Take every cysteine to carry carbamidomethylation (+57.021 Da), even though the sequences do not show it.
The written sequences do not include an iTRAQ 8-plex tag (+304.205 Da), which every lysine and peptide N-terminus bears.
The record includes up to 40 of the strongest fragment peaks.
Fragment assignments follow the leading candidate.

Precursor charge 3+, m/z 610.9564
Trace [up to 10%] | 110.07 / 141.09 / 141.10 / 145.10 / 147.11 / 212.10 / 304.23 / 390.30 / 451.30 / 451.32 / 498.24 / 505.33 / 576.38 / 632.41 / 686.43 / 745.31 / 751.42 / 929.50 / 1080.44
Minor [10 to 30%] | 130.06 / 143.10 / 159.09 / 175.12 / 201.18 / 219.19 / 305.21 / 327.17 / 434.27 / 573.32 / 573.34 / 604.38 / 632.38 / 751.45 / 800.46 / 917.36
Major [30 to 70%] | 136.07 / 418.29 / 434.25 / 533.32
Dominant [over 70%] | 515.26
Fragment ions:
y4: 515.26
imm(Y): 136.07
b1: 418.29
imm(W): 159.09
b2: 604.38
y1: 175.12
y8: 917.36
b3: 751.45
a1: 390.30
y4-NH3: 498.24
internal-PN: 212.10
y6: 745.31
y9: 1080.44
a2: 576.38
Likeliest peptide: IWFYGDDDPNER [99%]
Mods: only the fixed ones
Formula: C76[13C]7H115N20[15N]O26
Mass error: -2.9 ppm
Bonds covered: 7 of 11
Residues whose order the peaks leave open: G5-D6, P9-E11

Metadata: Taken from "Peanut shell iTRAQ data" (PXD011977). The sample comes from Arachis hypogaea. Sample details: run type: fraction series; material: shell; extract: high-pH reversed-phase peptide fraction; itraq channels: mixed treatment conditions. Cleavage enzyme: trypsin. MS used: TripleTOF 5600.